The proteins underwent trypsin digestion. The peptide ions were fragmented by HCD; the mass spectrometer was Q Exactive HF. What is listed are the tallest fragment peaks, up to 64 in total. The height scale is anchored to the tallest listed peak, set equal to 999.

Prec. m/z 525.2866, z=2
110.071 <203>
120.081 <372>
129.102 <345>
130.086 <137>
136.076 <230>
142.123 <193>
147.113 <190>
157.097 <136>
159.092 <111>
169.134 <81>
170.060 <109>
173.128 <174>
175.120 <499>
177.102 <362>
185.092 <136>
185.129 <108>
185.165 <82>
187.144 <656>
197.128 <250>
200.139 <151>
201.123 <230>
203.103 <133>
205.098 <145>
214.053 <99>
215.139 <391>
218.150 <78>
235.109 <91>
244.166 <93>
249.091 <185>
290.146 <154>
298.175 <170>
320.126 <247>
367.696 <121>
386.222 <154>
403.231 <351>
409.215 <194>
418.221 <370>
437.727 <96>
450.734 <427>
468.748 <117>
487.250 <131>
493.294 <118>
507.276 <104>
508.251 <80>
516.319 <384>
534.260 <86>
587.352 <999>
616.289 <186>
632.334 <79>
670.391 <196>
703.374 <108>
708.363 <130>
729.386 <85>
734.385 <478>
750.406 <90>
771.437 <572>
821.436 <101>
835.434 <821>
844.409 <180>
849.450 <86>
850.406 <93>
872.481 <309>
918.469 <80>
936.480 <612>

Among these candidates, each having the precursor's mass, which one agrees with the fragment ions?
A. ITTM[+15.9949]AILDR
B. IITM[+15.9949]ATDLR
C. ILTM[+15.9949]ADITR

ITTM[+15.9949]AILDR (A).

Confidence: almost certain, 98%
Fragment assignments: 175.120 (y1), 185.092 (internal-TT-H2O), 185.129 (internal-AI), 187.144 (a2), 197.128 (b2-H2O), 203.103 (internal-TT), 215.139 (b2), 249.091 (internal-TM[+15.9949]), 290.146 (y2), 298.175 (b3-H2O), 320.126 (internal-TM[+15.9949]A), 367.696 (y6++), 386.222 (y7-CH4SO++), 403.231 (y3), 409.215 (y7-H2O++), 418.221 (y7++), 468.748 (y8++), 516.319 (y4), 534.260 (b5), 587.352 (y5), 670.391 (y6-CH4SO), 734.385 (y6), 771.437 (y7-CH4SO), 835.434 (y7), 872.481 (y8-CH4SO), 918.469 (y8-H2O), 936.480 (y8)